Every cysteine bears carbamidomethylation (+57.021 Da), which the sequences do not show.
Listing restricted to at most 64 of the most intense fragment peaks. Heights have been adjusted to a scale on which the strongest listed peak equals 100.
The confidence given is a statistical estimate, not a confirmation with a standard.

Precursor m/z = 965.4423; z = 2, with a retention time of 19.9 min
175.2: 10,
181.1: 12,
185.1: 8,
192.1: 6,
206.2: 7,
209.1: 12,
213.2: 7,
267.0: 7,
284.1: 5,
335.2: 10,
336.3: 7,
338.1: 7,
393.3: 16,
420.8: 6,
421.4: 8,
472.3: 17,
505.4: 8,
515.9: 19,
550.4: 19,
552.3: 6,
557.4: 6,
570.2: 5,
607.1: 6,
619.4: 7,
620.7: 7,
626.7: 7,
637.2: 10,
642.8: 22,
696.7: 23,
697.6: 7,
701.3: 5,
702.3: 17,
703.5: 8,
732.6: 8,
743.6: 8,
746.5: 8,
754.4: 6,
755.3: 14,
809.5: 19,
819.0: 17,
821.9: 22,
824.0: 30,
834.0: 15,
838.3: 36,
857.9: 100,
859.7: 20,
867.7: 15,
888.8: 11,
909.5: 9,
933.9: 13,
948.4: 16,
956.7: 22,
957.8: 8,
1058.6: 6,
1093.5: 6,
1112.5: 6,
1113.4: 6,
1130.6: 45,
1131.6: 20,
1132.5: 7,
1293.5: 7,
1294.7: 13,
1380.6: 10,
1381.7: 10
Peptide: LVAHESYPGHHTEHCR
Probability correct: 0.99
Other contenders: none
Modifications: only the fixed ones
Explained intensity: 38%
Bond coverage: 10 of 15
Precursor neutral mass: 1928.870 Da
Stretches of unproven order: L1-V2, P8-H11, T12-E13
Interpreted peaks:
175.2  y1
335.2  y2
472.3  y3
702.3  y5
1130.6  y9
1293.5  y10
1380.6  y11
755.3  y12 2+
824.0  y13 2+
859.7  y14 2+
213.2  b2
284.1  b3
421.4  b4
550.4  b5
637.2  b6
1112.5  y9-H2O
1113.4  y9-NH3
746.5  y12-H2O 2+
619.4  b6-H2O
185.1  a2
393.3  a4
956.7  precursor-H2O 2+
1131.6  y9 iso1
1381.7  y11 iso1

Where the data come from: The sample derives from Mycolicibacterium smegmatis. Recorded for this sample: material: whole cells; medium: Middlebrook 7H9; time: mid-exponential phase (OD600 0.8); genotype: wild type. Proteins were proteolysed with trypsin. Note that the instrument was Orbitrap Fusion. Fragments were measured at unit resolution, so match them within 0.5 m/z.